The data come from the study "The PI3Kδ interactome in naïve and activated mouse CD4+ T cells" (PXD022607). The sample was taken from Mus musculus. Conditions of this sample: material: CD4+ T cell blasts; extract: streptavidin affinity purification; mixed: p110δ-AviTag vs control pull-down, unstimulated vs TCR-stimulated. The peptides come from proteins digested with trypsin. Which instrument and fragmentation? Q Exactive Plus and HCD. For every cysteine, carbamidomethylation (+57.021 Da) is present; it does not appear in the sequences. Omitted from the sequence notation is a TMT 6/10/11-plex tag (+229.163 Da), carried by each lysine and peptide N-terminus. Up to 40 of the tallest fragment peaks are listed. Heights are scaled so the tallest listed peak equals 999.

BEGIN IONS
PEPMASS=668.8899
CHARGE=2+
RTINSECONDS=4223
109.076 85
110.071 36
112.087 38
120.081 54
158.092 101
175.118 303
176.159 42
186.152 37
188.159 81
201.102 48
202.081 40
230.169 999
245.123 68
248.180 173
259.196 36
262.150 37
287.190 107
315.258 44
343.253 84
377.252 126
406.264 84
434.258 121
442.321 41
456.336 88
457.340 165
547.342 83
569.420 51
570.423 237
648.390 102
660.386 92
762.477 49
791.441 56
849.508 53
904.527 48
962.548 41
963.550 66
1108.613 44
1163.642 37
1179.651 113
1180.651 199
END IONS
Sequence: GFITLSNLSR (prob. 0.99)
PTMs: only the fixed ones
Bonds covered: 7 of 9
From protein: Flt3-interacting zinc finger protein 1 (Fiz1, Q9WTJ4)
Measured neutral mass: 1335.765 Da
Residues the ladder does not order: L5-N7
Peak identities: {"imm(R-NH3)": 112.087, "imm(F)": 120.081, "y1-NH3": 158.092, "y1": 175.118, "cleaved tag": 230.169, "y2-NH3": 245.123, "a1": 259.196, "y2": 262.150, "b1": 287.190, "a2": 406.264, "b2": 434.258, "b3": 547.342, "b4": 648.390, "b7": 962.548}